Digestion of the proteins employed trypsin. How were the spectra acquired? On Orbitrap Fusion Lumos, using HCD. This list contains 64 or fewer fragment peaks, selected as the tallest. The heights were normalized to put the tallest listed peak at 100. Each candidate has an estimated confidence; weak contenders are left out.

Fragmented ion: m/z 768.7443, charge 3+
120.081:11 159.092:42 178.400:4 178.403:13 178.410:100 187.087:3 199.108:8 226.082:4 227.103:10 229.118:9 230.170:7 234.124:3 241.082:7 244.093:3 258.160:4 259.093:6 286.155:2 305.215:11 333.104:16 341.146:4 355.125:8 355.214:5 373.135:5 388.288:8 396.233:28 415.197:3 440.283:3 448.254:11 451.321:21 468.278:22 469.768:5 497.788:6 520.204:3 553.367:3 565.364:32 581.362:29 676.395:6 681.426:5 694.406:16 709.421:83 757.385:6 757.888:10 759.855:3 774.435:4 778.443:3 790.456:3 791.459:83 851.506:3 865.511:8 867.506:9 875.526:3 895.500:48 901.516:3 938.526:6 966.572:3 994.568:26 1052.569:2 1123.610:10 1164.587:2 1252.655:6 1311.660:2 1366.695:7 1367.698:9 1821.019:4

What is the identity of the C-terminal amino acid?
K (lysine).

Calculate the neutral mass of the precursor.
2303.211 Da, from (m/z − 1.00728) × 3.

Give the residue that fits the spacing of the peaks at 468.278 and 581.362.
Gap: 113.084 | Match: leucine or isoleucine (L/I) | Residue mass: 113.084

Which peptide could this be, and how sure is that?
1. [TMTpro]-YIQWVEENFPENK[TMTpro], probability 0.99

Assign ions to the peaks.
120.081 [immonium F], 159.092 [immonium W], 199.108 [int PE-CO], 226.082 [int EN-H2O], 227.103 [int PE], 229.118 [int VE], 241.082 [int EE-H2O], 244.093 [int EN], 258.160 [int WV-CO], 259.093 [int EE], 286.155 [int WV], 305.215 [intact tag], 341.146 [int PEN], 355.125 [int EEN-H2O], 373.135 [int EEN], 396.233 [y4++], 415.197 [int WVE], 440.283 [a1], 451.321 [y1], 468.278 [b1], 469.768 [y5++], 520.204 [int EENF], 553.367 [a2], 565.364 [y2], 581.362 [b2], 676.395 [y3-H2O], 681.426 [a3], 694.406 [y3], 709.421 [b3], 774.435 [y4-NH3], 791.459 [y4], 867.506 [a4], 895.500 [b4], 938.526 [y5], 966.572 [a5], 994.568 [b5], 1052.569 [y6], 1123.610 [b6], 1164.587 [y7-NH3], 1252.655 [b7], 1366.695 [b8], 1367.698 [b8 isotope]

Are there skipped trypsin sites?
It has none.